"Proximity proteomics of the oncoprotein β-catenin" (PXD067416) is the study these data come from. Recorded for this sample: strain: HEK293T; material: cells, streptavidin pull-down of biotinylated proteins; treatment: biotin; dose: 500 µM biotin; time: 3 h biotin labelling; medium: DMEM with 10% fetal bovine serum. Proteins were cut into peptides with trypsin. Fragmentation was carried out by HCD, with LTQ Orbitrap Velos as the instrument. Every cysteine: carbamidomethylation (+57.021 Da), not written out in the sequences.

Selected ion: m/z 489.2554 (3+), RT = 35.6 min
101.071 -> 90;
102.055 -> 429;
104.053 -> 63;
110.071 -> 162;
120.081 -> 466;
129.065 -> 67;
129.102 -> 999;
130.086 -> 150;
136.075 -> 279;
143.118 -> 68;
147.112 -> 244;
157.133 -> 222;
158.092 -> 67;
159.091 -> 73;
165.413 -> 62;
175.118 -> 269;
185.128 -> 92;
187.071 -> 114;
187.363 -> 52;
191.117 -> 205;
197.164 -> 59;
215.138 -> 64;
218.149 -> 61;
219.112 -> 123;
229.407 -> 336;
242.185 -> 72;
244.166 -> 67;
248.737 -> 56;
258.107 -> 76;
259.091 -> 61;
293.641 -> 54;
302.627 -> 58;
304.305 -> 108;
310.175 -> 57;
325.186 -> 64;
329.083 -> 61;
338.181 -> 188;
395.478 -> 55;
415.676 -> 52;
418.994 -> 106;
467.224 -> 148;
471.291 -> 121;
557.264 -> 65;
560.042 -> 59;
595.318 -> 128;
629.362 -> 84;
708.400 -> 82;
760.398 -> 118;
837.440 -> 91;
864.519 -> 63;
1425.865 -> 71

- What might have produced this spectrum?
  EEELKELKEYR
Reliability: 99%

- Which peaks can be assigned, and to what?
  175.118 y1 | 338.181 y2 | 467.224 y3 | 595.318 y4 | 708.400 y5 | 837.440 y6 | 259.091 b2 | 158.092 y1-NH3 | 102.055 a1 | 136.075 Imm-Y

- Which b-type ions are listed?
  b2.

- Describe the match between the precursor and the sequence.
  The theoretical m/z is 489.2560, which gives an error of -1.1 ppm.

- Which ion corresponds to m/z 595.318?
  The peak at m/z 595.318 comes from y4, that is, the last 4 residues (KEYR), charge 1+.